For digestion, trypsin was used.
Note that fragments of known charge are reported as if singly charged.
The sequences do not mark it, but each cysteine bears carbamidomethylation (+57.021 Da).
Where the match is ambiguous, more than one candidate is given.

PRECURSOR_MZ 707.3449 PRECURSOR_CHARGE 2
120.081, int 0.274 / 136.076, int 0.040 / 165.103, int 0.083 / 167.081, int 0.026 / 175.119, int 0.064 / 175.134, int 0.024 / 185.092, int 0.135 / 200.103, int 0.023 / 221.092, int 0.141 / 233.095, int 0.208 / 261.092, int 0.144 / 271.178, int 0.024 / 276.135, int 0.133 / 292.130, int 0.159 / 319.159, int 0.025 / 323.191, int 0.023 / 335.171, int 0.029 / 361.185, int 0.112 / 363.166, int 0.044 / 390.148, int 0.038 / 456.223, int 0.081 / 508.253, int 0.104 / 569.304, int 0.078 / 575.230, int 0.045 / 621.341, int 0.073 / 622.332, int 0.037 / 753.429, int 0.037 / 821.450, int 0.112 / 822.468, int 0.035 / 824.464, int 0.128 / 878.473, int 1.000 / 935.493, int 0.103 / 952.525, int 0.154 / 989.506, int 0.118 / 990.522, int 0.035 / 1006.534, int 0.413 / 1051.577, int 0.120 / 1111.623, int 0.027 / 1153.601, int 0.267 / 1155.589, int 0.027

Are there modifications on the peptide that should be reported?
Nope.

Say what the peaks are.
175.12,y1
361.19,y3
508.25,y4
621.34,y5
821.45,y7
878.47,y8
1006.53,y9
1153.60,y10
261.09,b2
989.51,y9-NH3
390.15,b3-H2O
575.23,b5-H2O
233.10,a2
276.14,internal FQ
120.08,immonium F

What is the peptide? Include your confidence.
* EMFQGLSLFGER (0.99)

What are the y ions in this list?
y1, y3, y4, y5, y7, y8, y9 and y10.

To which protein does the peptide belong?
SFRICE_009427 (SFRICE_009427, A0A2H1VA31, Spodoptera frugiperda), residues 382 to 393 (not unique: other genes encoding it, 3).